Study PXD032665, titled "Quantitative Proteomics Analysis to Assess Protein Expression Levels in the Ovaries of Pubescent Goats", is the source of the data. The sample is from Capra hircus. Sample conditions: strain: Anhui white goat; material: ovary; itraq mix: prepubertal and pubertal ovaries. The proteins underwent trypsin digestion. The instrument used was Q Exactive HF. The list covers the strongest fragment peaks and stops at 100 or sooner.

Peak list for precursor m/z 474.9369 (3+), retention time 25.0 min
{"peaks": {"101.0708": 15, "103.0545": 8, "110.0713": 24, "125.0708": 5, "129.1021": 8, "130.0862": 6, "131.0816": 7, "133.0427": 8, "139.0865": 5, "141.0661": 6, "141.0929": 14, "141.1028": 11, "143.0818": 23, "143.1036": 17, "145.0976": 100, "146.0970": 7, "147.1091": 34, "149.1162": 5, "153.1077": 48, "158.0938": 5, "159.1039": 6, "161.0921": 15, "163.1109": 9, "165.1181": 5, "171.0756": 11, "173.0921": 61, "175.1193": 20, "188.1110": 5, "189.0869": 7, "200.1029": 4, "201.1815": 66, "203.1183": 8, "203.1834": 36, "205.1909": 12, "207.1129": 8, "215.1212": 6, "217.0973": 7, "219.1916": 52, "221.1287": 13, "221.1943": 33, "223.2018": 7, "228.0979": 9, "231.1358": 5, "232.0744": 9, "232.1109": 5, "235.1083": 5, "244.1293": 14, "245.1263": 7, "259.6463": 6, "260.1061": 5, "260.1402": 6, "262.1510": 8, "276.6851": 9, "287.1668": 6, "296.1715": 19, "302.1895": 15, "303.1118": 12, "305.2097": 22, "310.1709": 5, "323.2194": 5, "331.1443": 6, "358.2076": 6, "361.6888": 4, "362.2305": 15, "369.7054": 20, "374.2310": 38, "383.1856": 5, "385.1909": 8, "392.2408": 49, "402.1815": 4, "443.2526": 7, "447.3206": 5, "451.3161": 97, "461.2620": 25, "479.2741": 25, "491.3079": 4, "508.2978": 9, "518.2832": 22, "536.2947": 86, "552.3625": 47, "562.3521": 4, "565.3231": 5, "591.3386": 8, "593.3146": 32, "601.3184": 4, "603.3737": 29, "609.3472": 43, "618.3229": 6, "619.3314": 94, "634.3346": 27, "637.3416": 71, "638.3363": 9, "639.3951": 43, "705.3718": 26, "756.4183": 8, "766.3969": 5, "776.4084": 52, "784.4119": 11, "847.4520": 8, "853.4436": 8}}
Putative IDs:
1) (+304.21)-SSGTFSTK(+304.21) (prob. 0.99)
Mods: an iTRAQ 8-plex tag on the N-terminus and an iTRAQ 8-plex tag on K8
Formula: C48[13C]14H103N15[15N]2O20
Mass error: -6.1 ppm
Explained intensity: 35%
Backbone bonds with an ion: 7 of 7
Measured neutral mass: 1421.789 Da
Order not shown by the fragments: none
Labelled peaks: y2++ (276.6851), whole tag (305.2097), b1+ (392.2408), y1+ (451.3161), b2-H2O+ (461.2620), b2+ (479.2741), a3+ (508.2978), b3-H2O+ (518.2832), b3+ (536.2947), y2+ (552.3625), a4+ (609.3472), b4-H2O+ (619.3314), b4+ (637.3416), y3+ (639.3951), a5+ (756.4183), b5-H2O+ (766.3969), b5+ (784.4119)